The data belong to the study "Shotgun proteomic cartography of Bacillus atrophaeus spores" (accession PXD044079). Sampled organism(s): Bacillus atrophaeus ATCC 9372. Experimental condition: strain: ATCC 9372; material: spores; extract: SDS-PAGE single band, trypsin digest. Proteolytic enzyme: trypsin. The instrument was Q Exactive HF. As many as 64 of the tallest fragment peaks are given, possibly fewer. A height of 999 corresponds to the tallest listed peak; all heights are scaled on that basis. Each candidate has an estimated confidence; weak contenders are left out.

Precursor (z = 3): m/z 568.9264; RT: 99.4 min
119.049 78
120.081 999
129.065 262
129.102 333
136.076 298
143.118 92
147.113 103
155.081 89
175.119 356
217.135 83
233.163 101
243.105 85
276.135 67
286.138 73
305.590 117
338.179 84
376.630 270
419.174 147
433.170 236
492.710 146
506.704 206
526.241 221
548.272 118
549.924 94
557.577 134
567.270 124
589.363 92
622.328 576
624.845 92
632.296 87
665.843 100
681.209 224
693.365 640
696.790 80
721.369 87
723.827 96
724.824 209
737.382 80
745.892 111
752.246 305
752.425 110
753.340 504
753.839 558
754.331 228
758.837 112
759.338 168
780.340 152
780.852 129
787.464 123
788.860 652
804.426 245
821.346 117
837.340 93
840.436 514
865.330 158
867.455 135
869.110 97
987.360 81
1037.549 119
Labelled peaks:
m/z 175.12: y1
m/z 840.44: y7
m/z 286.14: b3
m/z 752.25: b7
m/z 865.33: b8
m/z 837.34: a8
m/z 136.08: immonium Y
Putative peptide: DVADM(ox)M(ox)GISQSYISR [likely]